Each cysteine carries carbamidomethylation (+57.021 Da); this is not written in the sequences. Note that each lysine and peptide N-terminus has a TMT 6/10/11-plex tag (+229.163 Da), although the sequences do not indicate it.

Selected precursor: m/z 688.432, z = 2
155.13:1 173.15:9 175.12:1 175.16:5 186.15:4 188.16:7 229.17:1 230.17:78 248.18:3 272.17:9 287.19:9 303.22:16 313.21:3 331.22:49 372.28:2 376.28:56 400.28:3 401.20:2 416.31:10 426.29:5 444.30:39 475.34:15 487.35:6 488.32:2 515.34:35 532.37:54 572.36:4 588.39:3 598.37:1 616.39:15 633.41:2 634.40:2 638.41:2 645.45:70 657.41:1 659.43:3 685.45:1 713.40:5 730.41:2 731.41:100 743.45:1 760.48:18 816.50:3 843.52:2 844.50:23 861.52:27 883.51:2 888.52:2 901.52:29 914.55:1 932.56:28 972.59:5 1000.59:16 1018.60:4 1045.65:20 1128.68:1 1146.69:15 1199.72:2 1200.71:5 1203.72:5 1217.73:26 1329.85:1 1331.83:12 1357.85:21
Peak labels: y1 +K 376.28, y2 +V 475.34, y3 +G 532.37, y4 +I 645.45, y5 +D 760.48, y6 +T 861.52, y7 +A 932.56, y8 +L 1045.65, b1 +T 331.22, b2 +L 444.30, b3 +A 515.34, b4 +T 616.39, b5 +D 731.41, b6 +I 844.50, b7 +G 901.52, b8 +V 1000.59, y5-NH3 743.45, y6-H2O 843.52, y7-H2O 914.55, b2-H2O 426.29, b4-H2O 598.37, b5-H2O 713.40, b7-H2O 883.51, a1 303.22, a2 416.31, a3 487.35, a4 588.39, a6 816.50, a8 972.59, LATD internal 401.20, whole tag 230.17
Best match: TLATDIGVK
Est. probability: 99%
Mods: only the fixed ones | Chemical formula: C56[13C]8H112N12[15N]2O18 | Calculated mass: 1374.8488 Da | From protein: tRNA pseudouridine synthase B (truB, P65854) | Taxon: Staphylococcus aureus | Observed mass: 1374.849 Da | Order not fixed by the main ion series: none

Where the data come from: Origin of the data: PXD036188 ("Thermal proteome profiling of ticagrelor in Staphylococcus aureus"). The sample material stems from Staphylococcus aureus. Recorded for this sample: tmt mix: ticagrelor doses and temperatures (2D thermal proteome profiling). The digestion used trypsin. These spectra were measured on Q Exactive.